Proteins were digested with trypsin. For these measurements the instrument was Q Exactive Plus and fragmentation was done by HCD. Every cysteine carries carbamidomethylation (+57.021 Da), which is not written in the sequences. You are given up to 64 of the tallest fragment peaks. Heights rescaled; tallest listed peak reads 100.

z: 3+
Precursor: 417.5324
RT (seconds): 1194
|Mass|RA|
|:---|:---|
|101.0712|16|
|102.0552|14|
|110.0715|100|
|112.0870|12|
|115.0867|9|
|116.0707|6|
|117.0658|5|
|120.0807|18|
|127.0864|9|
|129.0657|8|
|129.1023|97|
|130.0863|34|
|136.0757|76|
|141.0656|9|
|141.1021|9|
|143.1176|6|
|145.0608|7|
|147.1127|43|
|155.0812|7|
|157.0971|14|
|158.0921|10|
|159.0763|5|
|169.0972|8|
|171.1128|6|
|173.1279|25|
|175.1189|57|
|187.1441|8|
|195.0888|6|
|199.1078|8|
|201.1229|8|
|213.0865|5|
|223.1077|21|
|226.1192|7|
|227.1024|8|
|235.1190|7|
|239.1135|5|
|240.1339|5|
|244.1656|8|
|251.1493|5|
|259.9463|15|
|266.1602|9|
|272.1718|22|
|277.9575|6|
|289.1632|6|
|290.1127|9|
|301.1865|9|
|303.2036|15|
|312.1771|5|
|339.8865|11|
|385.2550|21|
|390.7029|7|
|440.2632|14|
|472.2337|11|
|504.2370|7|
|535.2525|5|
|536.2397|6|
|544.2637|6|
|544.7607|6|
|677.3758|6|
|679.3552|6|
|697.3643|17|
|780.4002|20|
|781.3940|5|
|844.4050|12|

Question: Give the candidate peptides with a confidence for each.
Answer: VGSYM[Oxidation]EQHGVK
Conf.: very high

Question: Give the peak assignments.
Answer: 101.0712 -> immonium Q | 102.0552 -> immonium E | 110.0715 -> immonium H | 117.0658 -> internal GS-CO | 129.1023 -> a2+ | 130.0863 -> y1-NH3+ | 136.0757 -> immonium Y | 145.0608 -> internal GS | 147.1127 -> y1+ | 157.0971 -> b2+ | 195.0888 -> internal HG | 226.1192 -> b3-H2O+ | 303.2036 -> y3+ | 440.2632 -> y4+ | 472.2337 -> y8-CH4SO++ | 504.2370 -> y8++ | 679.3552 -> y6-H2O+ | 697.3643 -> y6+ | 780.4002 -> y7-CH4SO+ | 844.4050 -> y7+

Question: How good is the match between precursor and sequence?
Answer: Calculated m/z 417.5327 implies an error of -0.6 ppm.

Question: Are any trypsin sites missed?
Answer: None present.

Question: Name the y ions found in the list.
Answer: y1, y3, y4, y6, y7 and y8.

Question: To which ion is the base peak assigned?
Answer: The ion immonium H accounts for m/z 110.0715: the immonium ion of histidine.